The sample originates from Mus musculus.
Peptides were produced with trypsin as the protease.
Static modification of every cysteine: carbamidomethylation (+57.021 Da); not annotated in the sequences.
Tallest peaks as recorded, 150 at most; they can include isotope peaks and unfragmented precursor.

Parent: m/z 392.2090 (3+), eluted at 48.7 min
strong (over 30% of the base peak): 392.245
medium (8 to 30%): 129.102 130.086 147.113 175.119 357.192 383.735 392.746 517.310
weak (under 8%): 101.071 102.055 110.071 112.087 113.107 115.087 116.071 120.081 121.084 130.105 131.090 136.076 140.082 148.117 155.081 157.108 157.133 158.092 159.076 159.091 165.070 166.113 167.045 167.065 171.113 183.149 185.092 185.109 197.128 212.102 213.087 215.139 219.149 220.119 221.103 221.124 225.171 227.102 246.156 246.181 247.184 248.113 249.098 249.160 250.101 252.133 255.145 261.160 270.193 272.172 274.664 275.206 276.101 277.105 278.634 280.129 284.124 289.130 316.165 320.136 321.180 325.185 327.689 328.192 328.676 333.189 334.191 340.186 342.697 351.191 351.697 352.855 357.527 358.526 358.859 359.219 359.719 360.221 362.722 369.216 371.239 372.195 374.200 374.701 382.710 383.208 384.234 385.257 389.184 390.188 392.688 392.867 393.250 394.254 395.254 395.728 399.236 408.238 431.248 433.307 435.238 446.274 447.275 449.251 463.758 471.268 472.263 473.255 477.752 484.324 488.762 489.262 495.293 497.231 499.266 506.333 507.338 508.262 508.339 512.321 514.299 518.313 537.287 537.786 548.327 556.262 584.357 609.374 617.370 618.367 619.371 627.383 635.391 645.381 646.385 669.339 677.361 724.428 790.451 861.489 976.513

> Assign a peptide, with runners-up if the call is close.
- TPDAIELCKK, probability 0.99

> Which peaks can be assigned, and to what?
147.113 y1+
129.102 y1-H2O+
130.086 y1-NH3+
358.526 y9+++
677.361 y5+
435.238 y3+
548.327 y4+
537.287 y9++
358.859 y9+++ iso1
148.117 y1+ iso1
102.055 Imm-E
488.762 y8++
171.113 a2+
274.664 y4++
790.451 y6+
976.513 y8+
861.489 y7+
431.248 y7++
275.206 y2+
130.105 y1-H2O+ iso1
537.786 y9++ iso1
131.090 y1-NH3+ iso1
489.262 y8++ iso1
395.728 y6++